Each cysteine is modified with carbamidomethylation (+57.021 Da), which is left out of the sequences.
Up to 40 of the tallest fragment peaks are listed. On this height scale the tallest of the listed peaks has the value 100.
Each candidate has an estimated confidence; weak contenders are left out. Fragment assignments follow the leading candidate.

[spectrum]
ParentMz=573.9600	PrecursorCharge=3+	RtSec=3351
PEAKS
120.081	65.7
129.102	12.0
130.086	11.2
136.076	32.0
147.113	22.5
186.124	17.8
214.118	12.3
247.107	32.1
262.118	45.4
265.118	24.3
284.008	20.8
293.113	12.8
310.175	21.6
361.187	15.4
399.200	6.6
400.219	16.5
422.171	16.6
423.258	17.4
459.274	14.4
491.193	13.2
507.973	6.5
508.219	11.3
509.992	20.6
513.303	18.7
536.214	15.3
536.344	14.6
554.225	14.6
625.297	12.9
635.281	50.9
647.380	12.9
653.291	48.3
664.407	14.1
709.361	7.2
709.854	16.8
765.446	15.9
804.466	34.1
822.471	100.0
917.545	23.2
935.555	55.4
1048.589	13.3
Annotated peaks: 147.113 is y_1 +K; 310.175 is y_2 +Y; 423.258 is y_3 +L; 536.344 is y_4 +L; 664.407 is y_5 +Q; 765.446 is y_6 +T; 822.471 is y_7 +G; 935.555 is y_8 +L; 293.113 is b_2 +EY; 554.225 is b_4 +FN; 653.291 is b_5 +V; 129.102 is y_1-H2O; 130.086 is y_1-NH3; 647.380 is y_5-NH3; 804.466 is y_7-H2O; 917.545 is y_8-H2O; 459.274 is y_8-H2O 2+; 1048.589 is y_9-H2O; 422.171 is b_3-H2O; 536.214 is b_4-H2O; 635.281 is b_5-H2O; 265.118 is a_2; 625.297 is a_5; 186.124 is internal NV-CO; 214.118 is internal NV; 262.118 is internal FN; 361.187 is internal FNV; 400.219 is internal LGTQ; 120.081 is immonium F; 136.076 is immonium Y
Potential peptides: {"EYFNVMLGTQLLYK as its M+1 isotope": "strong, 90%"}
Molecular formula: C81H123N17O22S
Neutral mass: 1718.858 Da (M+1 peak)
Stretches of unproven order: E1-Y2, F3-N4

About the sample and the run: This one is from Homo sapiens. Proteolytic enzyme: trypsin. The technique used to fragment the peptides was HCD.